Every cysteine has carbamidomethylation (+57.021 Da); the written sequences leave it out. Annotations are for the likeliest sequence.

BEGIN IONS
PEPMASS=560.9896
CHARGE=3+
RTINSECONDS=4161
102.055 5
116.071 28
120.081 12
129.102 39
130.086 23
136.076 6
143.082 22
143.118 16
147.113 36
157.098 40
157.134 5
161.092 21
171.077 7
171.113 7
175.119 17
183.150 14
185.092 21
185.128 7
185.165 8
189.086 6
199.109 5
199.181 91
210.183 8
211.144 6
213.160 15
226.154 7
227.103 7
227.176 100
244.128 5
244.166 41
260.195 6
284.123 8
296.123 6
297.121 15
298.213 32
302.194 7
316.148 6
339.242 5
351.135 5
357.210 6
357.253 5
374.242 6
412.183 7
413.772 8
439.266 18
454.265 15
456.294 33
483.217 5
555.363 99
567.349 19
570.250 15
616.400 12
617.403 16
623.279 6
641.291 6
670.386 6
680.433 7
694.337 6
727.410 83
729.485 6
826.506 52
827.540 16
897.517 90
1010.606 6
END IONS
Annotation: y1 at 147.11; y2 at 260.20; y5 at 616.40; y6 at 729.49; y7(2+) at 413.77; b2 at 185.09; b6 at 570.25; b7 at 641.29; y1-18 at 129.10; y1-17 at 130.09; b3-18 at 296.12; b7-18 at 623.28; a2 at 157.10; immonium E at 102.06
Putative IDs:
1) SPEGQAALTPIKDLIK - 0.90
PTMs: none; Monoisotopic mass: 1679.9458 Da; Precursor mass error: +0.7 ppm; Share of listed intensity explained: 18%; Cleavages seen: 8 of 15; Organism: Phaeodactylum tricornutum; Precursor neutral mass: 1679.947 Da; Residues whose order the peaks leave open: S1-P2, E3-A6, L8-T9, K12-L14

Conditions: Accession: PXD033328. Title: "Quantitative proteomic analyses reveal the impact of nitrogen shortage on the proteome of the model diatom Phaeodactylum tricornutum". Biological source: Phaeodactylum tricornutum. Conditions of this sample: strain: Pt1 CCMP2561; material: cells; time: 7 days. Digested with trypsin. MS instrument: Q Exactive HF | fragmentation: HCD.